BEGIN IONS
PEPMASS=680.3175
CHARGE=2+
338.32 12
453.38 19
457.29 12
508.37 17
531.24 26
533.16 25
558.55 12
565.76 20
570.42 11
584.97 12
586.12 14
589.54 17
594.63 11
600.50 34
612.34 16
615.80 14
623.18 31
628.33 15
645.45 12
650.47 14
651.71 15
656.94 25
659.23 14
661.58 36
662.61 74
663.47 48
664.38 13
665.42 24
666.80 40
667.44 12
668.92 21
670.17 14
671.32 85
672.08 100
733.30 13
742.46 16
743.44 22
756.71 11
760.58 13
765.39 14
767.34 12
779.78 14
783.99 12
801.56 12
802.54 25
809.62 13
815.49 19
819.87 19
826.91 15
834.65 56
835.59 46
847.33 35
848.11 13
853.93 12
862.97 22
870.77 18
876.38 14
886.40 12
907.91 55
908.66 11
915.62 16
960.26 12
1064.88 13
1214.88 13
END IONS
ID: (-17.03)-QAITESFFDYR (likely)
Neutral mass: 1358.620 Da
Peaks accounted for:
y2+ +YR	338.32
y3+ +D	453.38
y4+ +F	600.50
y6+ +SF	834.65
y8++ +TE	533.16
y9++ +I	589.54
b7+	760.58
b5-H2O+	508.37
b7-H2O+	742.46
b7-NH3+	743.44
p-H2O++	671.32

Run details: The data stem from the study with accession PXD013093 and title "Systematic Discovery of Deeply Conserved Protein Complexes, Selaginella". The sample under study is from Selaginella moellendorffii. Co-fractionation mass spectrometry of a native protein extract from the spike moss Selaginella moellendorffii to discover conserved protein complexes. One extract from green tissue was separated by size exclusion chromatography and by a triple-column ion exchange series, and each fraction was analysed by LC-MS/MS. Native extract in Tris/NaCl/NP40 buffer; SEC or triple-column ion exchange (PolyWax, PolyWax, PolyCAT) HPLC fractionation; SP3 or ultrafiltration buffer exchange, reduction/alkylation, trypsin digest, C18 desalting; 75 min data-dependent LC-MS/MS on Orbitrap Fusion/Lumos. Recorded for this sample: run type: fraction series; material: green tissue; extract: native protein extract, size exclusion chromatography; fraction: SEC fraction 12. Cleavage enzyme: trypsin. Mass spectrometer: Orbitrap Fusion Lumos. Fragment tolerance: 0.5 m/z.